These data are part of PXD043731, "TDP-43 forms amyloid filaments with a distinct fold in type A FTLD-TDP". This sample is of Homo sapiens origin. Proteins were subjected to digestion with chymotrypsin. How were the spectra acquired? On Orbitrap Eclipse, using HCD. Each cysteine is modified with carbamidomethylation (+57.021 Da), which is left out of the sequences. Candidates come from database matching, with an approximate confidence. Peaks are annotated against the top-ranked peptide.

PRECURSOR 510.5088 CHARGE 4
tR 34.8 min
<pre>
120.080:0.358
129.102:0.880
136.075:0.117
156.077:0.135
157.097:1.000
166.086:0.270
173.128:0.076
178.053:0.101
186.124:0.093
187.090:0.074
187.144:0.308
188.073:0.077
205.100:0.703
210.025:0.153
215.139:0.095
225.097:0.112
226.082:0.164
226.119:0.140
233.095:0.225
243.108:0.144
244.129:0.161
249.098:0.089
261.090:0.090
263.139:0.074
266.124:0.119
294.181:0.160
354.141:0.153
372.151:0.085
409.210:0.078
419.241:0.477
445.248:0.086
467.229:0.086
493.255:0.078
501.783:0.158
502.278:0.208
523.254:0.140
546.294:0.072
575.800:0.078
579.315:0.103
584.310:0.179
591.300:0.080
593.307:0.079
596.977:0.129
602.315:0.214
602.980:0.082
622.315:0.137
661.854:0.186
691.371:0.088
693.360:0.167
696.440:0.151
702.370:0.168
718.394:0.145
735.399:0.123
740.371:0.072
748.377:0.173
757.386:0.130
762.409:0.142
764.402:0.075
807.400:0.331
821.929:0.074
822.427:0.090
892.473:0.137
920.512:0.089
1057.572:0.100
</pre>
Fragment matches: y1+ at 166.086; y2+ at 294.181; y3+ at 409.210; y4+ at 523.254; y5+ at 622.315; y6+ at 735.399; y8+ at 920.512; y9+ at 1057.572; y11++ at 661.854; y12++ at 718.394; y15+++ at 602.980; b2+ at 233.095; y10-H2O++ at 584.310; b14-NH3++ at 807.400; a2+ at 205.100; internal ENQ-H2O at 354.141; internal ENQ at 372.151; internal NQIH at 493.255; imm. F at 120.080
Assignment: TMENQIHQHGKLVNDKF
Conf.: almost certain, 99%
Molecular formula: C88H139N27O27S
Theoretical neutral mass: 2038.0054 Da
Matched intensity: 33%
Bond coverage: 11 of 16
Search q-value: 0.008
Protein: Synaptic vesicle glycoprotein 2B (SV2B, Q7L1I2)
Residues: 443-459
Organism: Homo sapiens
Precursor neutral mass: 2038.006 Da
Stretches of unproven order: T1-M2, E3-Q5, H7-Q8, G10-K11